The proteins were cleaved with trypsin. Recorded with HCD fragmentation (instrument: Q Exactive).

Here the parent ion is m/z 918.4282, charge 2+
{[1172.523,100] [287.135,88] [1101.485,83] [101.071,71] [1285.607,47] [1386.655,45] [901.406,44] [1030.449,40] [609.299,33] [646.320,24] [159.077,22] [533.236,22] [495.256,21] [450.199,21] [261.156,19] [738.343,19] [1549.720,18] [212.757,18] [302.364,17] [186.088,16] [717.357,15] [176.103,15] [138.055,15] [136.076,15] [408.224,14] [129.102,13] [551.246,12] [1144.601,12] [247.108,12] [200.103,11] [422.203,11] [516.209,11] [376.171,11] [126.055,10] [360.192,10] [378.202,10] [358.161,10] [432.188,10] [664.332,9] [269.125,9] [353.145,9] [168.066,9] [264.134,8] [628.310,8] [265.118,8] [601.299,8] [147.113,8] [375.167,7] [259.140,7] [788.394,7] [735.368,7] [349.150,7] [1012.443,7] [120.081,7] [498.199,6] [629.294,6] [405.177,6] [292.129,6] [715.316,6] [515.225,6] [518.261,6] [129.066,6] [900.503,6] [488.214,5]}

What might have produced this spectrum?
#1 TGQYTLAAEYENSFNK 0.99

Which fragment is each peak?
- 101.071: imm Q
- 120.081: imm F
- 129.102: y1-H2O
- 136.076: imm Y
- 147.113: y1
- 159.077: b2
- 186.088: internal GQ
- 247.108: internal YT-H2O
- 259.140: a3
- 261.156: y2
- 264.134: internal QY-CO
- 265.118: internal YT
- 269.125: b3-H2O
- 287.135: b3
- 292.129: internal QY
- 349.150: internal GQY
- 360.192: internal YTL-H2O
- 378.202: internal YTL
- 408.224: y3
- 422.203: a4
- 432.188: b4-H2O
- 450.199: b4
- 495.256: y4
- 533.236: b5-H2O
- 551.246: b5
- 609.299: y5
- 646.320: b6-H2O
- 664.332: b6
- 717.357: b7-H2O
- 735.368: b7
- 738.343: y6
- 788.394: b8-H2O
- 901.406: y7
- 1012.443: y8-H2O
- 1030.449: y8
- 1101.485: y9
- 1172.523: y10
- 1285.607: y11
- 1386.655: y12
- 1549.720: y13

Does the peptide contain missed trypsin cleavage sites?
No missed sites.

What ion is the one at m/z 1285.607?
The ion y11 gives the peak at m/z 1285.607; it corresponds to the last 11 residues (LAAEYENSFNK), charge 1+.